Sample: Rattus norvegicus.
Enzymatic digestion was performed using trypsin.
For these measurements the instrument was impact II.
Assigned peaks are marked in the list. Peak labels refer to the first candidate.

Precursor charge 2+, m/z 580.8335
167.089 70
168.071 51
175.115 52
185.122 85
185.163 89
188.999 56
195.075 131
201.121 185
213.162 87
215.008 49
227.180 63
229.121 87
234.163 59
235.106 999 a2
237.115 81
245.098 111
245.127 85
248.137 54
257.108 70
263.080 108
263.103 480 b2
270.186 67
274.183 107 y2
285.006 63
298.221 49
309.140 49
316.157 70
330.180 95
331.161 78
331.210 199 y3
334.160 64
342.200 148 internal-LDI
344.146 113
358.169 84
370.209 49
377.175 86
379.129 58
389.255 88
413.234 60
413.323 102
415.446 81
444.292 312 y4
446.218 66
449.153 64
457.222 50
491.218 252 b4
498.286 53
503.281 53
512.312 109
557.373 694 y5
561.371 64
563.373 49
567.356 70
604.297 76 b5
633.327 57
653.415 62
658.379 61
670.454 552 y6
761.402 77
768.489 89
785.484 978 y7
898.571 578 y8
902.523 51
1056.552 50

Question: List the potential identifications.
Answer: DFLDILLGVR
Confidence: 99%

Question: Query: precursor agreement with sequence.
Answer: We calculate m/z 580.8373, so the error is -6.6 ppm.

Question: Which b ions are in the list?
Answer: b2, b4 and b5.